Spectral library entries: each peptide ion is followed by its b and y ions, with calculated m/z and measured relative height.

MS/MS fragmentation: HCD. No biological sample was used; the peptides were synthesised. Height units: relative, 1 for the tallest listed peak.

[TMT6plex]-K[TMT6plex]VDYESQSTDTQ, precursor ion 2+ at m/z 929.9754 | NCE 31
147.0764,0.15 y(1)
248.1241,0.21 y(2)
363.1510,0.02 y(3)
464.1987,0.02 y(4)
551.2308,0.03 y(5)
587.4281,0.13 b(1)
590.8344,0.11 b(6)(2+)
654.8636,0.30 b(7)(2+)
686.4965,0.05 b(2)
698.3796,0.29 b(8)(2+)
748.9035,0.11 b(9)(2+)
801.5234,0.33 b(3)
806.4169,1.00 b(10)(2+)
856.9408,0.24 b(11)(2+)
964.5868,0.06 b(4)
1093.6294,0.15 b(5)
1180.6614,0.09 b(6)
1308.7200,0.11 b(7)
1395.7521,0.03 b(8)
1611.8267,0.05 b(10)

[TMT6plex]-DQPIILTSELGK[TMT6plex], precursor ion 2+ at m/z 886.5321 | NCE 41
345.1971,1.00 b(1)
376.2757,0.29 y(1)
433.2972,0.35 y(2)
473.2557,0.69 b(2)
546.3813,0.25 y(3)
570.3085,0.42 b(3)
675.4238,0.08 y(4)
683.3926,0.55 b(4)
762.4559,0.18 y(5)
796.4766,0.32 b(5)
863.5035,0.20 y(6)
909.5607,0.12 b(6)
976.5876,0.18 y(7)
1010.6083,0.04 b(7)
1089.6716,0.11 y(8)
1097.6404,0.02 b(8)
1202.7557,0.02 y(9)
1226.6830,0.03 b(9)
1299.8085,0.06 y(10)

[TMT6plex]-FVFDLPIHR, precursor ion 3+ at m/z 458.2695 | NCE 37
175.1190,0.24 y(1)
261.6610,0.17 y(4)(2+)
312.1779,0.19 y(2)
377.2386,0.23 b(1)
425.2619,0.21 y(3)
476.3070,0.43 b(2)
522.3147,0.70 y(4)
623.3754,0.12 b(3)
635.3987,0.06 y(5)
738.4024,1.00 b(4)
750.4257,0.04 y(6)
851.4865,0.04 b(5)

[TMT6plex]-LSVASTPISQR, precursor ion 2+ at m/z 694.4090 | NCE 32
175.1190,1.00 y(1)
303.1775,0.12 y(2)
343.2543,0.83 b(1)
351.2007,0.02 y(6)(2+)
390.2096,0.18 y(3)
430.2863,0.89 b(2)
503.2936,0.03 y(4)
523.2855,0.02 y(10)(2+)
529.3547,0.59 b(3)
600.3918,0.51 b(4)
687.4238,0.53 b(5)
701.3940,0.13 y(6)

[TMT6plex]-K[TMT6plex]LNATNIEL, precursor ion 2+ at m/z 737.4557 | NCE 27
261.1445,0.02 y(2)
374.2286,0.02 y(3)
443.2997,0.05 b(4)(2+)
493.8236,0.11 b(5)(2+)
550.8450,0.60 b(6)(2+)
587.4281,0.03 b(1)
607.3871,0.77 b(7)(2+)
671.9084,1.00 b(8)(2+)
700.5121,0.02 b(2)
814.5551,0.02 b(3)
885.5922,0.02 b(4)
986.6399,0.02 b(5)
1100.6829,0.03 b(6)
1213.7668,0.02 b(7)

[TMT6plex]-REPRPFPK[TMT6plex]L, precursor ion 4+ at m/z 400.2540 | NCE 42
132.1019,0.33 y(1)
193.6393,0.78 b(1)(2+)
256.8275,0.19 b(4)(3+)
258.1606,0.50 b(2)(2+)
289.1784,0.08 b(5)(3+)
306.6870,0.17 b(3)(2+)
338.2012,0.11 b(6)(3+)
370.5521,0.17 b(7)(3+)
384.7375,0.17 b(4)(2+)
433.2639,0.19 b(5)(2+)
489.3598,1.00 y(2)
506.7981,0.19 b(6)(2+)
515.3139,0.25 b(2)
542.3475,0.28 y(7)(2+)
555.3245,0.31 b(7)(2+)
586.4125,0.78 y(3)
606.8687,0.06 y(8)(2+)
612.3667,0.39 b(3)
733.4810,0.06 y(4)
768.4678,0.06 b(4)
830.5338,0.08 y(5)
1109.6417,0.06 b(7)

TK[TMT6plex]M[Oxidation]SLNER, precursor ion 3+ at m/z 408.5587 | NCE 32
175.1190,0.33 y(1)
303.6778,0.09 b(3)(2+)
304.1616,0.08 y(2)
383.1816,0.02 y(6)(2+)
418.2045,0.57 y(3)
459.3128,1.00 b(2)
531.2885,0.39 y(4)
561.8105,0.05 y(7)(2+)
618.3206,0.79 y(5)
693.3802,0.05 b(4)
765.3560,0.10 y(6)

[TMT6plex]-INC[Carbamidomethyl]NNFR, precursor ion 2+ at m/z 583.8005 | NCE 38
175.1190,1.00 y(1)
322.1874,0.05 y(2)
343.2543,0.21 b(1)
436.2303,0.05 y(3)
457.2972,0.21 b(2)
550.2732,0.08 y(4)
617.3278,0.12 b(3)
710.3039,0.07 y(5)
731.3708,0.13 b(4)
824.3468,0.30 y(6)
845.4137,0.22 b(5)
992.4821,0.14 b(6)

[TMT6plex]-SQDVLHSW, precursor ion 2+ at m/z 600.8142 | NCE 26
205.0972,0.03 y(1)
292.1292,0.16 y(2)
429.1881,0.22 y(3)
455.2532,0.81 b(6)(2+)
498.7692,0.84 b(7)(2+)
542.2722,0.04 y(4)
560.2878,0.23 b(3)
641.3406,0.06 y(5)
659.3562,0.29 b(4)
772.4402,1.00 b(5)
909.4991,0.14 b(6)

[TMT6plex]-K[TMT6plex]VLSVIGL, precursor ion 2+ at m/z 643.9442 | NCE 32
189.1234,0.04 y(2)
302.2074,0.04 y(3)
443.8099,0.35 b(4)(2+)
493.3441,1.00 b(5)(2+)
549.8862,0.92 b(6)(2+)
578.3969,0.38 b(7)(2+)
799.5806,0.02 b(3)
886.6126,0.04 b(4)
985.6810,0.06 b(5)

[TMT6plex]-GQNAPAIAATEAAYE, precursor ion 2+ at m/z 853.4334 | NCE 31
148.0604,0.19 y(1)
311.1237,0.59 y(2)
529.2932,0.16 b(3)
600.3303,0.86 b(4)
768.4202,0.92 b(6)
881.5042,1.00 b(7)
952.5413,0.65 b(8)
1023.5784,0.49 b(9)
1124.6261,0.16 b(10)
1253.6687,0.14 b(11)
1324.7058,0.14 b(12)
1395.7429,0.11 b(13)

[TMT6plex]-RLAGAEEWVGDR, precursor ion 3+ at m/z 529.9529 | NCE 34
175.1190,1.00 y(1)
193.6393,0.11 b(1)(2+)
250.1813,0.02 b(2)(2+)
285.6999,0.04 b(3)(2+)
290.1459,0.03 y(2)
314.2106,0.07 b(4)(2+)
316.6612,0.03 y(5)(2+)
347.1674,0.44 y(3)
349.7292,0.07 b(5)(2+)
386.2713,0.02 b(1)
414.2505,0.38 b(6)(2+)
446.2358,0.44 y(4)
478.7718,0.76 b(7)(2+)
571.8114,0.44 b(8)(2+)
621.3456,0.14 b(9)(2+)
627.4139,0.01 b(4)
632.3151,0.29 y(5)
649.8564,0.06 b(10)(2+)
707.3698,0.36 b(11)(2+)
761.3577,0.13 y(6)
827.4937,0.03 b(6)
890.4003,0.04 y(7)
956.5363,0.09 b(7)
961.4374,0.01 y(8)
1018.4589,0.02 y(9)
1089.4960,0.02 y(10)
1142.6156,0.02 b(8)

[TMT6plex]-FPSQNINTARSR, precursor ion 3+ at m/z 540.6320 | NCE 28
175.1190,0.21 y(1)
262.1510,0.09 y(2)
295.6721,0.07 y(5)(2+)
352.6935,0.07 y(6)(2+)
377.2386,0.60 b(1)
409.2356,0.12 y(7)(2+)
418.2521,0.07 y(3)
466.2570,0.10 y(8)(2+)
489.2892,0.05 y(4)
530.2863,0.05 y(9)(2+)
561.3234,0.22 b(3)
590.3369,0.10 y(5)
622.3287,1.00 y(11)(2+)
679.8726,0.09 b(10)(2+)
689.3820,0.41 b(4)
704.3798,0.21 y(6)
723.3885,0.17 b(11)(2+)
803.4249,0.50 b(5)

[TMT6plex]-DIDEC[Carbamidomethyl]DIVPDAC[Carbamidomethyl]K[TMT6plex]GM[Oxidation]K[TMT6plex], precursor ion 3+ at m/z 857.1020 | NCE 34
345.1971,0.44 b(1)
376.2757,0.23 y(1)
458.2812,0.21 b(2)
469.2989,0.07 y(4)(2+)
549.3142,0.05 y(5)(2+)
573.3082,0.74 b(3)
580.3326,0.07 y(3)
584.8328,0.63 y(6)(2+)
690.8726,0.58 y(8)(2+)
702.3508,0.30 b(4)
740.4068,0.09 y(9)(2+)
796.9489,0.12 y(10)(2+)
854.4623,0.05 y(11)(2+)
862.3814,0.09 b(5)
934.4777,0.05 y(12)(2+)
977.4083,1.00 b(6)
995.4868,0.05 b(13)(2+)
998.9990,0.05 y(13)(2+)
1056.5125,0.02 y(14)(2+)
1090.4924,0.47 b(7)
1189.5608,0.40 b(8)
1380.7379,0.09 y(8)
1401.6405,0.12 b(10)